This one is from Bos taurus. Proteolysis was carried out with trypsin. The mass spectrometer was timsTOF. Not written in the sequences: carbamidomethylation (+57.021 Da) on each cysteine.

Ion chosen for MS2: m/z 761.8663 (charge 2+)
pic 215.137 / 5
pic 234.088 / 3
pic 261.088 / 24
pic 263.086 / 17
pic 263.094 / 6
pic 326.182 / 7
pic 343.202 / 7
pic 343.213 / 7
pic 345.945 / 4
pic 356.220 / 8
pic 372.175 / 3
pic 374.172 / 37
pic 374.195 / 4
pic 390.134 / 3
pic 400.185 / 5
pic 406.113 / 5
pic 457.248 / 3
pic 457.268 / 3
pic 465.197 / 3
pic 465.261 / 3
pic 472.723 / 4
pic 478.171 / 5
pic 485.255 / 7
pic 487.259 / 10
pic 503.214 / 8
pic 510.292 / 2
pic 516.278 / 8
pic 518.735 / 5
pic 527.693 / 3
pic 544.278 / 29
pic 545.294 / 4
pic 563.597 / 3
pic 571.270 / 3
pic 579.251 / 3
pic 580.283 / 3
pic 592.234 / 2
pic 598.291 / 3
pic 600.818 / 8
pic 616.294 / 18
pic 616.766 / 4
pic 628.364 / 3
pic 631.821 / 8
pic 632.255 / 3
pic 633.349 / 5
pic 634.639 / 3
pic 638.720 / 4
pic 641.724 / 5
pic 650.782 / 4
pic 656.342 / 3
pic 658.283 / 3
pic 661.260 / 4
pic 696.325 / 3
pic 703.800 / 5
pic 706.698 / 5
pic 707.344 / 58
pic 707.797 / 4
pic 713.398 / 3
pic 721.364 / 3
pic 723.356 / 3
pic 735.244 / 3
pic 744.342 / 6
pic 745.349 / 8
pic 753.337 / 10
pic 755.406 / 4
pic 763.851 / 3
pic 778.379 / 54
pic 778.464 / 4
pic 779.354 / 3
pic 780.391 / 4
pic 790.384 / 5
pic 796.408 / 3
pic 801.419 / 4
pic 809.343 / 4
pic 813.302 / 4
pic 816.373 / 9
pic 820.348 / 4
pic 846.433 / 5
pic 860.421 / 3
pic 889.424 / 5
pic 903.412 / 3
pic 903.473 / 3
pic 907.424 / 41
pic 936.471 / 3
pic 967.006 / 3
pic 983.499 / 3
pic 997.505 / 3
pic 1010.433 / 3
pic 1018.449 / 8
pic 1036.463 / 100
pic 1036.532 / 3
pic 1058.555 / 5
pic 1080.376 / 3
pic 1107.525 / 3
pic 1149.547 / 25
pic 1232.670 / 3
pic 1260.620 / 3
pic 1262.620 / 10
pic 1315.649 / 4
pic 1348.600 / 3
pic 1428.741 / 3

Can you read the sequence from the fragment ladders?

The precursor has m/z 761.8663 and charge 2+, which gives a neutral mass of 1521.718 Da.

y ions read from the C-terminal end; the starting point is water plus a proton (19.018):
y? 343.213: +324.195 = an unread stretch
y? 457.248: +114.035 = N
y? 544.278: +87.030 = S
y? 707.344: +163.066 = Y
y? 778.379: +71.035 = A
y? 907.424: +129.045 = E
y? 1036.463: +129.039 = E
y? 1149.547: +113.084 = L/I
y? 1262.620: +113.073 = L/I
Remaining mass between the last y ion and MH+: 260.11 = a gap consistent with L/I + M(+15.99), or P + Y

From a start of one proton (1.007), the b ions read from the N-terminal end:
b2 261.088: +260.081 = a gap consistent with E + M
b3 374.172: +113.084 = L/I
b4 487.259: +113.087 = L/I
b5 616.294: +129.035 = E
b6 745.349: +129.055 = E
b7 816.373: +71.024 = A
b? 1348.600: +532.227 = an unread stretch
The gap from the last b ion to the whole peptide (MH+, less water) is 156.11, which corresponds to R

Between the cleavages of b 1348.600 and y 343.213, by the precursor mass: 168.08 = a gap consistent with A + P

Reading, N- to C-terminus: <gap 260.081>LLEEAYSN<gap 168.08>R (unresolved stretches are given as masses). I and L are not distinguished.

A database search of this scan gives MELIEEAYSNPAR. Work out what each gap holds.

260.081: ME, 260.083 by calculation
168.08: PA, 168.090 by calculation
Peptide mass: 1521.713 Da (calculated).

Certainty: 99%
Fragment assignments:
y3+ 343.213
y4+ 457.248
y5+ 544.278
y6+ 707.344
y7+ 778.379
y8+ 907.424
y9+ 1036.463
y9++ 518.735
y10+ 1149.547
y11+ 1262.620
y11++ 631.821
b2+ 261.088
b3+ 374.172
b4+ 487.259
b5+ 616.294
b6+ 745.349
b7+ 816.373
b12+ 1348.600
y3-NH3+ 326.182
y8-H2O+ 889.424
y9-H2O+ 1018.449
b5-H2O+ 598.291
prec-NH3++ 753.337
int IEE 372.175
int ELIE 485.255